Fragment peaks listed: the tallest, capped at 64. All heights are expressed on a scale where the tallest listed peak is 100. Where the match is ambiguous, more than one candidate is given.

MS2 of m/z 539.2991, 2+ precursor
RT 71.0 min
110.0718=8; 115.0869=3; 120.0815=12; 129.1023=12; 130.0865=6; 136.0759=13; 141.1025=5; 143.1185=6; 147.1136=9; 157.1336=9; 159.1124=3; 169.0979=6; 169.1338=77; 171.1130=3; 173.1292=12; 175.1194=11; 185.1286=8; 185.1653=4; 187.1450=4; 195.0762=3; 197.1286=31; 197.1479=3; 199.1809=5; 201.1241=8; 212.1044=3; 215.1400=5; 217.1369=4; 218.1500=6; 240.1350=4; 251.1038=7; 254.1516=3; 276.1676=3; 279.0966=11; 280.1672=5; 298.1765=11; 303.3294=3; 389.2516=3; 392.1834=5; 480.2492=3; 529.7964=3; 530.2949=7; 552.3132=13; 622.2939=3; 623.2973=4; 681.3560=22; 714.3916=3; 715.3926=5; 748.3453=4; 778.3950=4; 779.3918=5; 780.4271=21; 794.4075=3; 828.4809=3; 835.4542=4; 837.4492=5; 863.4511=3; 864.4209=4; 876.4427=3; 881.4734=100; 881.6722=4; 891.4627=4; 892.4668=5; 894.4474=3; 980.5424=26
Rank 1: PVTVEYLTR, 99%
Modified residues: none
Elemental formula: C49H80N12O15
Precursor mass error: -2.7 ppm
Intensity explained: 63%
Cleavages seen: 8 of 8
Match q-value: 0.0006
Precursor neutral mass: 1076.584 Da
Cleavage: one end was not made by the enzyme
Order not shown by the fragments: none
Fragment matches:
136.0759,immonium Y
169.1338,a2
173.1292,int VT-CO
175.1194,y1
187.1450,int LT-CO
197.1286,b2
201.1241,int VT
215.1400,int LT
276.1676,y2
280.1672,b3-H2O
298.1765,b3
389.2516,y3
392.1834,int VEY
530.2949,parent-H2O 2+
552.3132,y4
681.3560,y5
780.4271,y6
881.4734,y7
980.5424,y8

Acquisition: The proteins were cleaved with trypsin. Acquired with HCD fragmentation.